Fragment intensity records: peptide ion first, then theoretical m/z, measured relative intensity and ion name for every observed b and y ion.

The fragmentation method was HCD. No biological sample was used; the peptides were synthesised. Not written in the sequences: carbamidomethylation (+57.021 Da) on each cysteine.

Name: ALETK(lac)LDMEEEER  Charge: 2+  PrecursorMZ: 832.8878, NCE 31
175.119=93 (y_1);
185.128=73 (b_2);
304.162=12 (y_2);
314.171=13 (b_3);
415.219=15 (b_4);
433.204=11 (y_3);
562.247=24 (y_4);
615.335=5 (b_5);
616.789=1 (b_10++);
625.782=6 (y_9++);
676.306=6 (y_10++);
691.289=13 (y_5);
728.419=3 (b_6);
822.330=27 (y_6);
843.446=3 (b_7);
937.357=79 (y_7);
974.486=1 (b_8);
1050.441=100 (y_8);
1250.557=28 (y_9);
1351.605=34 (y_10);
1480.647=17 (y_11);
1490.657=1 (b_12);
1593.731=1 (y_12)

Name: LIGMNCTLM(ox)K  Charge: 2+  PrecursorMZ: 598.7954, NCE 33
147.113=43 (y_1);
227.175=100 (b_2);
284.197=80 (b_3);
294.148=77 (y_2);
407.232=43 (y_3);
508.280=33 (y_4);
529.280=14 (b_5)

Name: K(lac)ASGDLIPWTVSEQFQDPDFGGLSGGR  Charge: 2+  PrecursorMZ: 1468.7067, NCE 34
175.119=7 (y_1);
272.160=10 (b_2);
289.162=2 (y_3);
359.193=6 (b_3);
376.194=7 (y_4);
416.214=7 (b_4);
489.278=3 (y_5);
531.241=12 (b_5);
546.299=5 (y_6);
603.321=9 (y_7);
644.325=12 (b_6);
750.389=37 (y_8);
757.409=6 (b_7);
962.469=100 (y_10);
1077.496=7 (y_11);
1205.555=3 (y_12);
1352.623=3 (y_13);
1480.682=5 (y_14);
1696.756=12 (y_16)